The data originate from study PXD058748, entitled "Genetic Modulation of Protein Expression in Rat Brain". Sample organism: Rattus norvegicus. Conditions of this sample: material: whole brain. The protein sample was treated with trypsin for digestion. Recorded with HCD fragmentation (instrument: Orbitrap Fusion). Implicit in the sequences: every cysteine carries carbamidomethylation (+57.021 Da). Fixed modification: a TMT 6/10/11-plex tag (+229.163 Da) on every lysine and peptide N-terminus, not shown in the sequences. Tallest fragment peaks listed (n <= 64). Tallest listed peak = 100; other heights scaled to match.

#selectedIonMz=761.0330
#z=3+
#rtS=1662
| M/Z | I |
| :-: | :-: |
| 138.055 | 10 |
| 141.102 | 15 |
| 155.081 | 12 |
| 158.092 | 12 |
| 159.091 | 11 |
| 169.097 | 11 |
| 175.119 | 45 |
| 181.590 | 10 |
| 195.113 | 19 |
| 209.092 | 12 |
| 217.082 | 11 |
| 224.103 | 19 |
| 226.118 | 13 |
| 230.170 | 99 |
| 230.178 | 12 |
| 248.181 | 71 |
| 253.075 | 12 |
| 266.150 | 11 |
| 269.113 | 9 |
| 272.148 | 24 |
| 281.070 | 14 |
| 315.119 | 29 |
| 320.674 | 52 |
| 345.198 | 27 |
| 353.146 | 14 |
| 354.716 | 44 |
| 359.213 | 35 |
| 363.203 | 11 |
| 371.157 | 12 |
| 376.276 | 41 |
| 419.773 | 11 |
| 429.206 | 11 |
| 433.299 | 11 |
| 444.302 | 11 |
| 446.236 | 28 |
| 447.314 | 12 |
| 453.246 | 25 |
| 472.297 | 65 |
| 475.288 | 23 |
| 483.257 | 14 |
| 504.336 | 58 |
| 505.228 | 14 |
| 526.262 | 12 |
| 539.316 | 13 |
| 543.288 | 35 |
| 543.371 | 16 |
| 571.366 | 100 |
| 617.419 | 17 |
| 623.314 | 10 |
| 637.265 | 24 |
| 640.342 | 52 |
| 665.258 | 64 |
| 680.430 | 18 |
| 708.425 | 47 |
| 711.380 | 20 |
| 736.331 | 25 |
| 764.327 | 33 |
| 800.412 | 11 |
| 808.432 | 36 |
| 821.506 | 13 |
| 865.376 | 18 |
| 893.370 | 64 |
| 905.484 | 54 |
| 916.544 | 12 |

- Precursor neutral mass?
  Subtract 1.00728 from the m/z and multiply the result by 3: 2280.077 Da.

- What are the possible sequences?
  DCCVEPGSELPPAPPPSSR
Certainty: near certain

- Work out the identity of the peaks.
  230.170 [intact tag] | 893.370 [b(5)+] | 665.258 [b(3)+] | 905.484 [y(9)+] | 640.342 [y(6)+] | 320.674 [y(6)++] | 175.119 [y(1)+] | 808.432 [y(8)+] | 543.288 [y(5)+] | 764.327 [b(4)+] | 446.236 [y(4)+] | 345.198 [b(1)+] | 736.331 [a(4)+] | 453.246 [y(9)++] | 272.148 [y(5)++] | 637.265 [a(3)+] | 711.380 [y(7)+] | 865.376 [a(5)+] | 505.228 [b(2)+] | 526.262 [y(5)-NH3+] | 371.157 [EPGS internal] | 158.092 [y(1)-NH3+] | 429.206 [y(4)-NH3+] | 266.150 [PPA internal] | 363.203 [PPAP internal] | 800.412 [y(16)-NH3++] | 623.314 [y(6)-NH3+]

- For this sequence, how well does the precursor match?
  Theory gives m/z 761.0312; the error is then +2.4 ppm.

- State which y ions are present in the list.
  y1, y4, y5, y6, y7, y8 and y9.

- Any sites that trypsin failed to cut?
  No.

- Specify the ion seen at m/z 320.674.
  Assignment for m/z 320.674: y(6)++, i.e. the last 6 residues (PPPSSR), charge 2+.